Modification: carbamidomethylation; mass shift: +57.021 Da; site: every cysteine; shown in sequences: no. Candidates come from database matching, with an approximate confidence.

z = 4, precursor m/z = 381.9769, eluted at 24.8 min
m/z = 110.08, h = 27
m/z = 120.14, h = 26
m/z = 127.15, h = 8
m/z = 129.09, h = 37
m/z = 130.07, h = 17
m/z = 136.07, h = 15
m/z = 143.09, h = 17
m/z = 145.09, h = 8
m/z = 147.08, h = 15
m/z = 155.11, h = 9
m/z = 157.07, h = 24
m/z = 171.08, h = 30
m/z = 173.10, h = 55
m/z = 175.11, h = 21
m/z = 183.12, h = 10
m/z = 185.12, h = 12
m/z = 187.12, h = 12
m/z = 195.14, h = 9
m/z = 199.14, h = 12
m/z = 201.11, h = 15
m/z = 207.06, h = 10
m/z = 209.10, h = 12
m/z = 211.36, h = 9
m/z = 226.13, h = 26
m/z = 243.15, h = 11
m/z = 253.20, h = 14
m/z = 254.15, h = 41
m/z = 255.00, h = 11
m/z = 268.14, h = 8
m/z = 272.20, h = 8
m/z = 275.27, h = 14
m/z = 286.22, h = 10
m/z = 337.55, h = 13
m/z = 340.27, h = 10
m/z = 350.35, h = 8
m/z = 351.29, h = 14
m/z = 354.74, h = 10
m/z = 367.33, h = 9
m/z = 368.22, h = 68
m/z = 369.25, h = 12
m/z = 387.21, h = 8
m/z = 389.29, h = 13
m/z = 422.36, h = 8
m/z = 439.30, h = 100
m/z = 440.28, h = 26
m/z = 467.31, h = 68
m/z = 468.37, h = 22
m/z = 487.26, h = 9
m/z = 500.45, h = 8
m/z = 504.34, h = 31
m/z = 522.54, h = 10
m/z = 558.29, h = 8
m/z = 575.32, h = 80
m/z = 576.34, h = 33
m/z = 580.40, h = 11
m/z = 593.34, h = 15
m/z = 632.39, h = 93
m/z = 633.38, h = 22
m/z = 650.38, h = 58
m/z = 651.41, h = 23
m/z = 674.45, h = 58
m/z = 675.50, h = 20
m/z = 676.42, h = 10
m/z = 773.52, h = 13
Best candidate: RPNVLATVVGENKK 99%
Monoisotopic mass: 1523.8784 Da
Mass error: +0.1 ppm
Intensity explained: 49%
Bond coverage: 11 of 13
Source protein: Serine aminopeptidase S33 domain-containing protein (TGME49_286580, S8F5C0)
Position in protein: 430-443
Assignments: {"147.08": "y1", "275.27": "y2", "389.29": "y3", "195.14": "y3^2", "575.32": "y5", "674.45": "y6", "773.52": "y7", "387.21": "y7^2", "254.15": "b2", "368.22": "b3", "467.31": "b4", "580.40": "b5", "504.34": "b10^2", "500.45": "y4-H2O", "558.29": "y5-NH3", "226.13": "a2", "340.27": "a3", "439.30": "a4", "129.09": "a1 or y1-H2O", "369.25": "b3 isotope", "468.37": "b4 isotope", "576.34": "y5 isotope", "675.50": "y6 isotope"}

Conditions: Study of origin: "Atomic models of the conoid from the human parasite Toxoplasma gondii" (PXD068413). The biological source of the sample is Toxoplasma gondii. Peptides were produced with trypsin as the protease. Run on Orbitrap Eclipse. Fragment masses are of low resolution, good to about 0.5 m/z.